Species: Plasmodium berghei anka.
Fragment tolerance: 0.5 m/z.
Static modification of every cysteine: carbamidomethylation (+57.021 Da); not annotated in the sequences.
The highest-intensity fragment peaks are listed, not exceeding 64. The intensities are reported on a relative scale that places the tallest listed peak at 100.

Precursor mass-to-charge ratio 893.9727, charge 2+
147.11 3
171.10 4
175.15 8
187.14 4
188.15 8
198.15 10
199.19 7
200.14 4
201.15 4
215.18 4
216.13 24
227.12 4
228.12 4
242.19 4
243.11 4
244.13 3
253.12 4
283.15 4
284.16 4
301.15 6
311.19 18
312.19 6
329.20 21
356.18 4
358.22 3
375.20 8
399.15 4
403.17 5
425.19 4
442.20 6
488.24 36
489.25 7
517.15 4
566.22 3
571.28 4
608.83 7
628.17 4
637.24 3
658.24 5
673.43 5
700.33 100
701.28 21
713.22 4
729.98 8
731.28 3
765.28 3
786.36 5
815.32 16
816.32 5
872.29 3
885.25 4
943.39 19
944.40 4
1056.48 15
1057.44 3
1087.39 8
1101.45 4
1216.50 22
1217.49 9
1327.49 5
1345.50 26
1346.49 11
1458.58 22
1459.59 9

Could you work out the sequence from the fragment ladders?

Precursor m/z 893.9727, charge 2+, neutral mass 1785.931 Da.

y series (read from the C-terminus; start 19.018, water plus a proton):
y1 175.15: +156.13 = R
y3 375.20: +200.05 = tentatively A + E, or L/I + S, or T + V, order unknown
y4 488.24: +113.04 = L/I
y6 700.33: +212.09 = tentatively D + P, or L/I + V, order unknown
y7 815.32: +114.99 = D
y8 943.39: +128.07 = K/Q
y9 1056.48: +113.09 = L/I
y10 1216.50: +160.02 = C(+57.02)
y11 1345.50: +129.00 = E
y12 1458.58: +113.08 = L/I
From the final y ion to the full peptide (MH+): 328.36 = a gap that this step does not resolve

b ladder, read from the N-terminal end, beginning with a proton (1.007):
b2 216.13: +215.12 = tentatively K/Q + S, or N + T, order unknown
b3 329.20: +113.07 = L/I
b4 442.20: +113.00 = L/I
b5 571.28: +129.08 = E
b6 731.28: +160.00 = C(+57.02)
b(n) 1087.39: +356.11 = a gap that this step does not resolve

Sequence with mass gaps: <215.12>LLECL(K/Q)D<212.09>L<200.05>R. L stands for leucine or isoleucine, which have the same mass.

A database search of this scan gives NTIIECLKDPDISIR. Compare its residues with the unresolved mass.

The gap of 215.12 is NT, calculated 215.091.
The gap of 212.09 is PD, calculated 212.080.
The gap of 200.05 is SI, calculated 200.116.
Peptide mass: 1785.929 Da (calculated).

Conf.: high
Explained peaks: 175.15 y1+, 188.15 a2+, 198.15 b2-H2O+, 216.13 b2+, 301.15 a3+, 311.19 b3-H2O+, 329.20 b3+, 358.22 y3-NH3+, 375.20 y3+, 425.19 b4-NH3+, 442.20 b4+, 488.24 y4+, 489.25 y4+ M+1, 571.28 b5+, 608.83 y10++, 673.43 y11++, 700.33 y6+, 701.28 y6+ M+1, 713.22 b6-H2O+, 729.98 y12++, 731.28 b6+, 786.36 y13++, 815.32 y7+, 943.39 y8+, 1056.48 y9+, 1057.44 y9+ M+1, 1087.39 b9+, 1216.50 y10+, 1217.49 y10+ M+1, 1327.49 y11-H2O+, 1345.50 y11+, 1346.49 y11+ M+1, 1458.58 y12+, 1459.59 y12+ M+1